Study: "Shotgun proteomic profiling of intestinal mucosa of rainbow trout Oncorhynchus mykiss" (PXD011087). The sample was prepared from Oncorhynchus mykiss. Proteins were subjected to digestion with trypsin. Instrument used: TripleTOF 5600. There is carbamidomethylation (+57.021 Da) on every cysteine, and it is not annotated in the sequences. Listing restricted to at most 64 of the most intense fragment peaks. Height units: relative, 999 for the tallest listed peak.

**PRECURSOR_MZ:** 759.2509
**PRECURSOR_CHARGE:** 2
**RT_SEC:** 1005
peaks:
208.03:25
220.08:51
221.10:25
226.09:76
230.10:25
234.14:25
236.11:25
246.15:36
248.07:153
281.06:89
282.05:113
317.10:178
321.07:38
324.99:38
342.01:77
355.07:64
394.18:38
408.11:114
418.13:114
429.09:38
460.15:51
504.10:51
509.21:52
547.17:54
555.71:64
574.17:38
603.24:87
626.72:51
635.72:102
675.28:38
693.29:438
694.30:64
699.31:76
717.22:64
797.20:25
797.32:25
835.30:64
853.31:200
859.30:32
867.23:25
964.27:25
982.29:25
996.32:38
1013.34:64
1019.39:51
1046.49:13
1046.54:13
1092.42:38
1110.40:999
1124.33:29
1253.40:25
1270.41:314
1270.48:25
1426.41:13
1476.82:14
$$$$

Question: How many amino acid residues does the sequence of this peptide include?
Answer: The peptide has 12 residues.

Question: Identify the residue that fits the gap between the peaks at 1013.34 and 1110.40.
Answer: Gap of 97.06 observed, consistent with residue mass 97.05 for proline (P).

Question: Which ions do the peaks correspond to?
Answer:
a2: 220.08
b2: 248.07
int CC: 321.07
y3: 394.18
b3: 408.11
y4: 509.21
y9^2: 555.71
y10-H2O^2: 626.72
y10^2: 635.72
y6-H2O: 675.28
y6: 693.29
y7-H2O: 835.30
y7: 853.31
y8-NH3: 996.32
y8: 1013.34
y9: 1110.40
b9: 1124.33
y10-NH3: 1253.40
y10: 1270.41

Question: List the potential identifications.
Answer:
* SCCPCCPSDCSK, 0.99

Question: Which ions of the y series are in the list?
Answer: y3, y4, y6, y7, y8, y9 and y10.